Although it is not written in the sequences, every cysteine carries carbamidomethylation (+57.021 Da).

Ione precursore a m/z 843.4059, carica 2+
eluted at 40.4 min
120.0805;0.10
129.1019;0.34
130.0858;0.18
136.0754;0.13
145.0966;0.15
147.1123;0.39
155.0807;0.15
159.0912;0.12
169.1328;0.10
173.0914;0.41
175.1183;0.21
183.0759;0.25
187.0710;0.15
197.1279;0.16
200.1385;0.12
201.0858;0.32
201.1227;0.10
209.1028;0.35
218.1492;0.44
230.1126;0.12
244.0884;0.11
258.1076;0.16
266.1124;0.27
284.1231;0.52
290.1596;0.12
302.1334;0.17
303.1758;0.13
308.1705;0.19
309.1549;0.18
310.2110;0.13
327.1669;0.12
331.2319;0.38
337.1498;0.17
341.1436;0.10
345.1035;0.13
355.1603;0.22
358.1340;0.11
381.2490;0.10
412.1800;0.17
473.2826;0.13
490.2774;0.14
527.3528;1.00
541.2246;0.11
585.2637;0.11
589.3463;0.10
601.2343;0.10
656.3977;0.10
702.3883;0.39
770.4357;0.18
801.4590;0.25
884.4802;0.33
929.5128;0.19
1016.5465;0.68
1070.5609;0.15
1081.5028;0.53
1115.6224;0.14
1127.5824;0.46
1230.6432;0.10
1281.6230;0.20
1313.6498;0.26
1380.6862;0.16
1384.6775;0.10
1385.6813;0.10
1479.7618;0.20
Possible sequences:
1) EATAGEGWNNEPVLAK (prob. 0.90)
Chemical formula: C73H112N20O26; Intensity explained: 58%; Cleavages seen: 12 of 15; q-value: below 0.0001; From protein: CRAL-TRIO domain-containing protein (PTTT1_LOCUS30838, A0A8J9X4X9); Organism: Phaeodactylum tricornutum
Assignments: 129.1019 [y1-H2O] | 130.0858 [y1-NH3] | 147.1123 [y1] | 159.0912 [imm(W)] | 169.1328 [int. PV-CO] | 173.0914 [a2] | 183.0759 [b2-H2O] | 187.0710 [int. GE] | 197.1279 [int. PV] | 200.1385 [y2-H2O] | 201.0858 [b2] | 201.1227 [y2-NH3] | 218.1492 [y2] | 230.1126 [int. TAG] | 258.1076 [int. AGE] | 284.1231 [b3-H2O] | 302.1334 [b3] | 310.2110 [int. PVL] | 331.2319 [y3] | 341.1436 [int. NEP] | 355.1603 [b4-H2O] | 358.1340 [int. NNE] | 381.2490 [int. PVLA] | 412.1800 [b5-H2O] | 527.3528 [y5] | 541.2246 [b6-H2O] | 656.3977 [y6] | 770.4357 [y7] | 884.4802 [y8] | 1070.5609 [y9] | 1127.5824 [y10] | 1313.6498 [y12] | 1384.6775 [y13] | 1385.6813 [y13 iso1]

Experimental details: Sample species: Phaeodactylum tricornutum. The sample: material: cells. The proteins were cleaved with trypsin. Analysis was carried out on Q Exactive Plus.